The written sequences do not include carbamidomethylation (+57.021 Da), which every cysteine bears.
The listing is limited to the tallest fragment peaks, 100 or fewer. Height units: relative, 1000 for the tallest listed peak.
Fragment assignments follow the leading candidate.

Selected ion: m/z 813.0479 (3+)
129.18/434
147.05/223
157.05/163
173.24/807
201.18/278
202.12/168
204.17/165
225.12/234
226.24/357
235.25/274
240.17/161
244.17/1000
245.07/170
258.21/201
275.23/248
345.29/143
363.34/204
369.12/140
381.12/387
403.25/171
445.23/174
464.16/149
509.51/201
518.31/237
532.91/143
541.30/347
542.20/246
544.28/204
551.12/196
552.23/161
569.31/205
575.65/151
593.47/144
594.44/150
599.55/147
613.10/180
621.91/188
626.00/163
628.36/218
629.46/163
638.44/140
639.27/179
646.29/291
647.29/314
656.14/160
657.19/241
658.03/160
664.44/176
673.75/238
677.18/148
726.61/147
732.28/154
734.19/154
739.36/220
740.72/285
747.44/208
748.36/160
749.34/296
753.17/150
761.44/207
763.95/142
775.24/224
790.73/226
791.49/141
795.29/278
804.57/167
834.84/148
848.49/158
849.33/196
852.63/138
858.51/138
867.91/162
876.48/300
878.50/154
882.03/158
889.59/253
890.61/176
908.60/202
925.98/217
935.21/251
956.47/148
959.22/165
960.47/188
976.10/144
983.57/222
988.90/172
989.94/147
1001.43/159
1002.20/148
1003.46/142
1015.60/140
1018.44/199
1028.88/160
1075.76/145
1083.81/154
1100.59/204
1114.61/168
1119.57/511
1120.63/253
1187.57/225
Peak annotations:
147.05 y1 +K
244.17 y2 +P
381.12 y3 +H
518.31 y4 +H
646.29 y5 +Q
761.44 y6 +D
889.59 y7 +K
1018.44 y8 +E
1119.57 y9 +T
747.44 y13^2+
935.21 y17^2+
1003.46 y18^2+ +H
201.18 b2 +SL
258.21 b3 +G
345.29 b4 +S
569.31 b6 +SH
960.47 b19^2+
1028.88 b20^2+ +H
129.18 y1-H2O
226.24 y2-H2O
240.17 b3-H2O
173.24 a2
541.30 a6
628.36 y5-H2O or a7
890.61 y7 M+1
1120.63 y9 M+1
First choice: SLGSSHSNSSSSSLTEKDQHHPK
Estimated confidence: 99%
Modifications: none; Formula: C98H157N33O40; Calculated monoisotopic mass: 2436.1266 Da; Error: -1.9 ppm; Share of listed intensity explained: 37%; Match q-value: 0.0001; Protein's organism: Homo sapiens

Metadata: Sample organism: Homo sapiens. Experimental condition: run type: fraction series; strain: HCCLM3; material: cultured cells; health: hepatocellular carcinoma; medium: DMEM with 10% fetal bovine serum; extract: whole-cell lysate tryptic peptides, high-pH reversed-phase fractionated; fraction: 3. The peptides result from digestion with trypsin. Spectra from Q Exactive HF, fragmentation method HCD. The fragment scans are low resolution (about ±0.5 m/z).